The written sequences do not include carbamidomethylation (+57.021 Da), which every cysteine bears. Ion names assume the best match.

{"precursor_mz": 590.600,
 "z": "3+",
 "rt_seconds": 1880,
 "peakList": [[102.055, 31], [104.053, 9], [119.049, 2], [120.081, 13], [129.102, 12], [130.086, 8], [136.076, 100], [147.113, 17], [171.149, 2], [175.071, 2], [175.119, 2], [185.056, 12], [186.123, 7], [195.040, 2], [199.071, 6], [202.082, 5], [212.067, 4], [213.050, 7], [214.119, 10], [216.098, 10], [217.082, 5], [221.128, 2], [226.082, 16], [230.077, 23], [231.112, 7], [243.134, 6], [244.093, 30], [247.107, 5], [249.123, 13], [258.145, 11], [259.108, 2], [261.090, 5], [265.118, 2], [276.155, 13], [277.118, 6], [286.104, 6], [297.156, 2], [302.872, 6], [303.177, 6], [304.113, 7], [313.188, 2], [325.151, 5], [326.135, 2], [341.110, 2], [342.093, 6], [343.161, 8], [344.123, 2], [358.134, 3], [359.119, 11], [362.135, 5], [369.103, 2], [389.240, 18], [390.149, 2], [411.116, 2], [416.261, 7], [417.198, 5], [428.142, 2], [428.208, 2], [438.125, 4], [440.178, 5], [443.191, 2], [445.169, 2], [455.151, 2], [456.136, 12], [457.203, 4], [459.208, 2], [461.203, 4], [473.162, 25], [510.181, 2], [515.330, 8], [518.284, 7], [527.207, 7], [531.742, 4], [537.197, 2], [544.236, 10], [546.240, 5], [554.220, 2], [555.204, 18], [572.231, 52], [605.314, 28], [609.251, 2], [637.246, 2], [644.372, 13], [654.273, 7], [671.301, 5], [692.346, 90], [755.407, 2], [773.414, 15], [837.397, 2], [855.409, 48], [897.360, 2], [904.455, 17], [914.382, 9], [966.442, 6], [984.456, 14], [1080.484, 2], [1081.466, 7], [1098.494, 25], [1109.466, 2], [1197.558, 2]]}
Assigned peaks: 136.076 = imm. Y, 692.346 = y6, 572.231 = b5, 855.409 = y7, 102.055 = imm. E, 244.093 = internal NE, 605.314 = y5, 473.162 = b4, 1098.494 = y9, 230.077 = b2, 389.240 = y3, 555.204 = b5-NH3, 147.113 = y1, 226.082 = internal NE-H2O, 984.456 = y8, 276.155 = y2, 456.136 = b4-NH3, 129.102 = y1-H2O, 258.145 = y2-H2O, 359.119 = b3, 216.098 = internal NE-CO, 544.236 = a5, 214.119 = internal NV, 914.382 = b8, 343.161 = internal ENV, 130.086 = y1-NH3, 304.113 = internal SSE, 186.123 = internal NV-CO, 518.284 = y4, 213.050 = b2-NH3, 1081.466 = y9-NH3, 654.273 = b6-NH3, 199.071 = internal SE-H2O, 966.442 = y8-H2O, 342.093 = b3-NH3, 286.104 = internal SSE-H2O, 243.134 = internal EL, 417.198 = internal SSEL, 671.301 = b6, 325.151 = internal ENV-H2O, 202.082 = a2, 217.082 = internal SE, 212.067 = b2-H2O, 457.203 = internal NENV, 358.134 = internal NEN, 341.110 = b3-H2O, 837.397 = y7-H2O, 1080.484 = y9-H2O, 1197.558 = y10, 313.188 = internal NVV, 175.071 = internal SS, 554.220 = b5-H2O, 455.151 = b4-H2O, 445.169 = a4, 428.208 = y7++, 897.360 = b8-NH3, 459.208 = internal SELE
Peptide: DNENVVNEYSSELEK as its M+1 isotope
Est. probability: 0.90
Molecular formula: C73H113N19O32 | From protein: Fibrinogen beta chain (FGB, P02675) | Position in protein: 164-178 | Protein's organism: Homo sapiens | Measured neutral mass: 1768.778 Da (M+1 peak)

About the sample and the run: The sample derives from Homo sapiens. Sample conditions: material: blood plasma; clinical group: obesity; extract: undepleted plasma digest. The digestion used trypsin. Fragmented by HCD.